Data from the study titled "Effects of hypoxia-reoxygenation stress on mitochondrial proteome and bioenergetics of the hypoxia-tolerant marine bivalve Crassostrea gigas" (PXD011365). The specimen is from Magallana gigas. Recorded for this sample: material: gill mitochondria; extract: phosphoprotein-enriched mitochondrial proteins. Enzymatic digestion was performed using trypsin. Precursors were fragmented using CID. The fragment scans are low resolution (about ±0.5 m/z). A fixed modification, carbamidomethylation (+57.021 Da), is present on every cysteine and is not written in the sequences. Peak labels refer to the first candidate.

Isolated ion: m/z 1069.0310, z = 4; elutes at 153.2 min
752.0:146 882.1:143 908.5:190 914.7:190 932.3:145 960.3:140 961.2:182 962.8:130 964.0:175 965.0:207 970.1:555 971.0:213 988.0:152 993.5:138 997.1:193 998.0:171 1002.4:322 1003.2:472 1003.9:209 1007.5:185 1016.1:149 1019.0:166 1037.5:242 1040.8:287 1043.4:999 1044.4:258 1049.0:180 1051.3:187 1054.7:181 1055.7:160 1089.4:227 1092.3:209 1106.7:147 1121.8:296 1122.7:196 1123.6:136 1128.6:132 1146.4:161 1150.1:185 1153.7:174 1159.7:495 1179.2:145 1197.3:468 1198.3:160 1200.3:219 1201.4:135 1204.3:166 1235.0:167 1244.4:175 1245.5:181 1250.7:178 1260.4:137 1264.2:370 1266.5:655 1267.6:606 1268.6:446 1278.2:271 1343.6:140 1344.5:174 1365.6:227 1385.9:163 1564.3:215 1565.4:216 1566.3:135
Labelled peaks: y8 (908.5), y9 (1007.5), y12 (1266.5), y13 (1365.6), y22++ (1200.3), y29++ (1564.3), y29+++ (1043.4), y32+++ (1159.7), y33+++ (1197.3), b11 (1146.4), b27+++ (970.1), b28+++ (1003.2), y23++ or y35+++ (1264.2), y12 isotope (1267.6)
Peptide: LPDGTSLLN(+0.98)SFPSSDTLQCVHSVVSQHVGSDVTLSTVYPK
ID confidence: 40%
Not ruled out: LPDGTSLLNSFPSSDTLQCVHSVVSQHVGSDVTLSTVYPK as its M+1 isotope (35%); another sequence or form (25%)